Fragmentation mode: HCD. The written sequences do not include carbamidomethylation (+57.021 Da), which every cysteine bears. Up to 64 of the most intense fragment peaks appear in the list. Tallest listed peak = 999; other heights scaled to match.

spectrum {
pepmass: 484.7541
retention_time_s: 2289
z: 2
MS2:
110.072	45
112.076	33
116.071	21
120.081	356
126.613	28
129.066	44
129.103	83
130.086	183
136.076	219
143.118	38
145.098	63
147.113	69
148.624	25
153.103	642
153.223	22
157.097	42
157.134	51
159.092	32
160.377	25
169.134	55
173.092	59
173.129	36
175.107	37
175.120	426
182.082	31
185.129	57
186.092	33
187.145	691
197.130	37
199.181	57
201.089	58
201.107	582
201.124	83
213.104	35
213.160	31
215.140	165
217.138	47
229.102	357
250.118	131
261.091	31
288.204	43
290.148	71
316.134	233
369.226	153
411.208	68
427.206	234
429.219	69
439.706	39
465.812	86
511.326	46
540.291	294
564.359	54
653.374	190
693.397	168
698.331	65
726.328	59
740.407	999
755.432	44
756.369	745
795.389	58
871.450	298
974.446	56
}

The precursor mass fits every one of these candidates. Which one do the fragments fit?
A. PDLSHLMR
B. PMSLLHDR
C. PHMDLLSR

Best fit: B
Matched b and y ions stand at 2 for A, 10 for B and 2 for C.

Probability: 99%
Peak labels:
imm. H	110.072
SL-CO internal	173.129
y1	175.120
a2	201.107
SL internal	201.124
b2	229.102
y2	290.148
b3	316.134
b4-H2O	411.208
y3	427.206
b4	429.219
y4	540.291
y5	653.374
y6	740.407
y7	871.450